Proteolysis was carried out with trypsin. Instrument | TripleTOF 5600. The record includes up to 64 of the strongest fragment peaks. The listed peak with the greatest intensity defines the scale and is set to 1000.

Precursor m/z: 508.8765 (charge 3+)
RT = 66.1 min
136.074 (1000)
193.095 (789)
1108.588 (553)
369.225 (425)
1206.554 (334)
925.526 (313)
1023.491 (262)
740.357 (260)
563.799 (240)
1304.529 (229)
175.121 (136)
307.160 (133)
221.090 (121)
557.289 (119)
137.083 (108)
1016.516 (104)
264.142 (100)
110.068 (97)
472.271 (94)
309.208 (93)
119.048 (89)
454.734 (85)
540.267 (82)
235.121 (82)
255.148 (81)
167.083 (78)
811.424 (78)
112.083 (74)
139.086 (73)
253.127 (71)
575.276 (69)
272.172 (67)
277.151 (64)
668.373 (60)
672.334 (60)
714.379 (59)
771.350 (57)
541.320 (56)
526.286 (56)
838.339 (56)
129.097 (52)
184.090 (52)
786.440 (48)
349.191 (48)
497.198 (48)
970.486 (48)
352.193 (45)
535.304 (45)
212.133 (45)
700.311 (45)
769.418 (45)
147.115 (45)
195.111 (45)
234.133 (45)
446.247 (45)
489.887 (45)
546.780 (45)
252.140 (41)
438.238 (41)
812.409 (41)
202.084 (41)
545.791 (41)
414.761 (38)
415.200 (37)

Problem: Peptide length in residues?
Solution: Residues: 13.

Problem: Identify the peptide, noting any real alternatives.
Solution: GYGGS(ph)PPHRS(ph)PPR (0.95)

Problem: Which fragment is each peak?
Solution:
Imm-Y 136.074
y1 175.121
a2 193.095
internal-PP 195.111
b2 221.090
internal-PH 235.121
y2-NH3 255.148
y2 272.172
y3-NH3 352.193
y3 369.225
y6²⁺ 415.200
y10-H3PO4²⁺ 575.276
y8 1023.491
y11-H3PO4 1206.554
y11 1304.529

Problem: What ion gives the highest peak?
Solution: The ion at m/z 136.074 is Imm-Y, corresponding to the immonium ion of tyrosine.

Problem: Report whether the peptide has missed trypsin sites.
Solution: Yes, 1; the enzyme did not cut after R9.

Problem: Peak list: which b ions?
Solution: b2.